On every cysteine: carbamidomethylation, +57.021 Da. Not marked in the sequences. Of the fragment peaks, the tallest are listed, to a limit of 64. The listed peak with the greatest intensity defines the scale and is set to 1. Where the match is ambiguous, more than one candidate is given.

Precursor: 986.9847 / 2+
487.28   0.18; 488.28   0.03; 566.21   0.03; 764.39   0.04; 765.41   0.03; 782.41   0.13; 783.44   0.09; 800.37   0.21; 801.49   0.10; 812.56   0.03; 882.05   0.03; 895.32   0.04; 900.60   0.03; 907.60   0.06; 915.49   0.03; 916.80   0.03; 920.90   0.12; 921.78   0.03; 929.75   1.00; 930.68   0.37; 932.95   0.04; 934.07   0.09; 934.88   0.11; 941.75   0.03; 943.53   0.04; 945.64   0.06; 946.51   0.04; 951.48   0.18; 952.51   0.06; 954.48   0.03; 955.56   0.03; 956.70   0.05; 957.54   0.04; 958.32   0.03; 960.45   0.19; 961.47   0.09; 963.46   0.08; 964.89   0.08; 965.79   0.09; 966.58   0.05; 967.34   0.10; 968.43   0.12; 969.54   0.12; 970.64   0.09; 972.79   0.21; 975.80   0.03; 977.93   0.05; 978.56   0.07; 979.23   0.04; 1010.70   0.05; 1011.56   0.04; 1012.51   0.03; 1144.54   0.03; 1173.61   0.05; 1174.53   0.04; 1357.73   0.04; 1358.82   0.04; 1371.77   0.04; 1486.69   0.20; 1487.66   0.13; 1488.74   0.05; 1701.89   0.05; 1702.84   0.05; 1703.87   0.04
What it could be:
#1 DRPCSAIYPTPVEPSQR (very likely)
Mods: only the fixed ones | Elemental formula: C84H133N25O28S | Mass error: +3.8 ppm | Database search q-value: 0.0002 | Source protein: Dedicator of cytokinesis protein 4 (Dock4, P59764) | Position in protein: 1729-1745 | Protein's organism: Mus musculus | Precursor neutral mass: 1971.955 Da
Fragment ions:
  487.28 y4
  488.28 y4 isotope
  782.41 b7-H2O
  800.37 b7
  801.49 b7 isotope
  812.56 y7
  895.32 y8-H2O
  929.75 y16++
  963.46 b8
  1010.70 y9
  1011.56 y9 isotope
  1144.54 b10-NH3
  1173.61 y10
  1174.53 y10 isotope
  1486.69 b13
  1487.66 b13 isotope
  1701.89 y15
  1702.84 y15 isotope

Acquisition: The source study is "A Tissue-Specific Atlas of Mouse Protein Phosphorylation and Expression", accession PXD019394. Sample: Mus musculus. Sample conditions: run type: fraction series; material: brain; extract: whole proteome, in-gel tryptic digest; fraction: 3. The digest was prepared with trypsin. The fragmentation method was CID, and the measurements were made on LTQ Orbitrap. Fragment masses are of low resolution, good to about 0.5 m/z.